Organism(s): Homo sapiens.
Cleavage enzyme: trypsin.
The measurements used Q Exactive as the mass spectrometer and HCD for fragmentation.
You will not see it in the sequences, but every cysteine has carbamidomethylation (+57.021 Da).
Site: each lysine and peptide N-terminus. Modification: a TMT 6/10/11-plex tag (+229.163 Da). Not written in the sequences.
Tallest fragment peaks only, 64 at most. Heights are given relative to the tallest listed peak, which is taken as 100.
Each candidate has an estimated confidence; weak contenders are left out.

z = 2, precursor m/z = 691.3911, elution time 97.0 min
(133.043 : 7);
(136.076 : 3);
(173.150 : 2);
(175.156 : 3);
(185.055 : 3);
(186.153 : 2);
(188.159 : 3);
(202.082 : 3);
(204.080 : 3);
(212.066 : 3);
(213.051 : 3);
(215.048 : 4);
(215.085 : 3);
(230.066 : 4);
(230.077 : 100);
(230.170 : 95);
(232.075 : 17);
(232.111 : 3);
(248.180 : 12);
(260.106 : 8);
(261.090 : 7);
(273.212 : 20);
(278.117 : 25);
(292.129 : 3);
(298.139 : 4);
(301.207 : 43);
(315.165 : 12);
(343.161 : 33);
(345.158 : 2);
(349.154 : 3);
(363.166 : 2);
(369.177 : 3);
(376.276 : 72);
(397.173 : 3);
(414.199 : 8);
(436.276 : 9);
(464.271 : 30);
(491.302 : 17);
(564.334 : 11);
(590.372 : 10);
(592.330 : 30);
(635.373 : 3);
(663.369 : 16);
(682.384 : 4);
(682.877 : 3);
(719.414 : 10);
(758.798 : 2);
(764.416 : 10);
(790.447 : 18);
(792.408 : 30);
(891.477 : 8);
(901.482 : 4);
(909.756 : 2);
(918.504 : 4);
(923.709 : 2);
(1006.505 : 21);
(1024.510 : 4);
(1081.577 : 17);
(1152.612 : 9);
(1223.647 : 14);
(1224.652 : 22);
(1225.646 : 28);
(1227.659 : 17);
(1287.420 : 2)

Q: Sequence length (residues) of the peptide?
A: Peptide length = 8 residues.

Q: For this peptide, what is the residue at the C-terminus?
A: K (lysine).

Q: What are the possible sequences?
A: AYQAEVDK
Assignment confidence: confident

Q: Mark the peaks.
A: 136.076 -> imm Y | 230.170 -> whole tag | 273.212 -> a1+ | 292.129 -> internal YQ | 301.207 -> b1+ | 363.166 -> internal YQA | 376.276 -> y1+ | 436.276 -> a2+ | 464.271 -> b2+ | 491.302 -> y2+ | 564.334 -> a3+ | 590.372 -> y3+ | 592.330 -> b3+ | 635.373 -> a4+ | 663.369 -> b4+ | 682.384 -> prec-H2O++ | 682.877 -> prec-NH3++ | 719.414 -> y4+ | 764.416 -> a5+ | 790.447 -> y5+ | 792.408 -> b5+ | 891.477 -> b6+ | 901.482 -> y6-NH3+ | 918.504 -> y6+ | 1006.505 -> b7+ | 1081.577 -> y7+

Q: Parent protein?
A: CAP-Gly domain-containing linker protein 2 (CLIP2, Q9UDT6), residues 573 to 580.

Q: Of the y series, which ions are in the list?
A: y1, y2, y3, y4, y5, y6 and y7.

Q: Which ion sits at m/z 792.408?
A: The ion at m/z 792.408 is b5+, corresponding to the first 5 residues (AYQAE), charge 1+.